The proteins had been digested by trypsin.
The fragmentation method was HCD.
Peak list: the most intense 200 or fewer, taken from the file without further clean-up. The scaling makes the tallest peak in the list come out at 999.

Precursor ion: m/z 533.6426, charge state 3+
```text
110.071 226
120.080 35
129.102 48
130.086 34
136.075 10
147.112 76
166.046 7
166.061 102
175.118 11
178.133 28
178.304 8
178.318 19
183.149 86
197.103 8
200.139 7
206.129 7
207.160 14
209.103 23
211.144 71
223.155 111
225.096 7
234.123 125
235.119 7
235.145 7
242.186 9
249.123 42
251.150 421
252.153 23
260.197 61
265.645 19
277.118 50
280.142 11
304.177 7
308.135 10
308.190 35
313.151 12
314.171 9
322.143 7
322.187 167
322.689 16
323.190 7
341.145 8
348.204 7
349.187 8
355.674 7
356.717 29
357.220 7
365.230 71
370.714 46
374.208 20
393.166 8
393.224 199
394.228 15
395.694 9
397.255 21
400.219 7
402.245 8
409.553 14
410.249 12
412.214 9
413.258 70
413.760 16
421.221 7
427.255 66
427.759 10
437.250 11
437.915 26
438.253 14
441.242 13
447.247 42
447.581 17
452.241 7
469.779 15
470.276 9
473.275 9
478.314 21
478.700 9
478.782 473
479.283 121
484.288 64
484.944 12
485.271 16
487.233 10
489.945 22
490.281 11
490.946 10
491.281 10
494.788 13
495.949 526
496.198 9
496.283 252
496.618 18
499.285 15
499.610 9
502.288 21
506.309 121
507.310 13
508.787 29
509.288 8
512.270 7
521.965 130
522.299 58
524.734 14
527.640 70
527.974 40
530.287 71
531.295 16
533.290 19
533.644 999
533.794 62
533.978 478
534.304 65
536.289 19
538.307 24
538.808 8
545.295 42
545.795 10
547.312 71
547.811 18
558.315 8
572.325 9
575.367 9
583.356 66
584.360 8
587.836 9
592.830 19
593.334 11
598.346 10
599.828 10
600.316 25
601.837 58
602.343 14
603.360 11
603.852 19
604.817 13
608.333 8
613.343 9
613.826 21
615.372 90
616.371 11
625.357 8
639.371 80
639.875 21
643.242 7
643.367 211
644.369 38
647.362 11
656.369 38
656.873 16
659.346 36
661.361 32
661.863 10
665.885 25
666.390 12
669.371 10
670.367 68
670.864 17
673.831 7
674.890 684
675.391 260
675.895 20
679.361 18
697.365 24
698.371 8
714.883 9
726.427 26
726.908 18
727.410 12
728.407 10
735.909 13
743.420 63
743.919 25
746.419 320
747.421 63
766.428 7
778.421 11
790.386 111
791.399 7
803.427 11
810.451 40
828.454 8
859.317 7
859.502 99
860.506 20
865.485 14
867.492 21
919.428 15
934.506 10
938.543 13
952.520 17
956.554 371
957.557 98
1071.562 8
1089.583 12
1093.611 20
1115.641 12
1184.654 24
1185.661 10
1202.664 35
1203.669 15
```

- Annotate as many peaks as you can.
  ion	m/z
y1 +K	147.112
y2 +L	260.197
y3 +H	397.255
y4 +S	484.288
y5 +V	583.356
y6 +Y	746.419
y7 +L	859.502
y8 +P	956.554
y8^2	478.782
y9 +H	1093.611
y9^2	547.312
y10^2 +L	603.852
y11^2 +A	639.371
y12^2 +A	674.890
y13^2 +H	743.420
y13^3	495.949
b2 +LH	251.150
b3 +A	322.187
b4 +A	393.224
b5 +L	506.309
b6 +H	643.367
b7^2 +P	370.714
b8^2 +L	427.255
b9^2 +Y	508.787
b10 +V	1115.641
b11 +S	1202.664
b11^2	601.837
b12^2 +H	670.367
b13^2 +L	726.908
y1-H2O	129.102
y1-NH3	130.086
y2-H2O	242.186
y8-H2O	938.543
y8-H2O^2	469.779
y9-H2O^2	538.307
y12-H2O^2	665.885
b3-H2O	304.177
b6-H2O	625.357
b11-H2O	1184.654
b11-H2O^2	592.830
b12-H2O^2	661.361
a2	223.155
a4	365.230
a5	478.314
a6	615.372
parent-H2O^3	527.640
parent^3	533.644
internal PL-CO	183.149
internal HA	209.103
internal PL	211.144
internal HP	235.119
internal HAA	280.142
internal LHP	348.204
internal PLY	374.208
internal VSHL	437.250
internal PLYV	473.275
internal PLYVSH	697.365
imm H	110.071
imm Y	136.075
b2 isotope	252.153
b3 isotope	323.190
b4 isotope	394.228
b8^2 isotope	427.759
y8-H2O^2 isotope	470.276
y8^2 isotope	479.283
y13^3 isotope	496.283
y13^3 2nd isotope	496.618
b5 isotope	507.310
b9^2 isotope	509.288
parent-H2O^3 isotope	527.974
parent^3 isotope	533.978
y9-H2O^2 isotope	538.808
y9^2 isotope	547.811
y5 isotope	584.360
b11-H2O^2 isotope	593.334
b11^2 isotope	602.343
a6 isotope	616.371
y11^2 isotope	639.875
b6 isotope	644.369
b12-H2O^2 isotope	661.863
y12-H2O^2 isotope	666.390
b12^2 isotope	670.864
y12^2 isotope	675.391
y12^2 2nd isotope	675.895
internal PLYVSH isotope	698.371
b13^2 isotope	727.410
y13^2 isotope	743.919
y6 isotope	747.421
y7 isotope	860.506
y8 isotope	957.557
b11-H2O isotope	1185.661
b11 isotope	1203.669

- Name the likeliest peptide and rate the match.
  #1 LHAALHPLYVSHLK: almost certain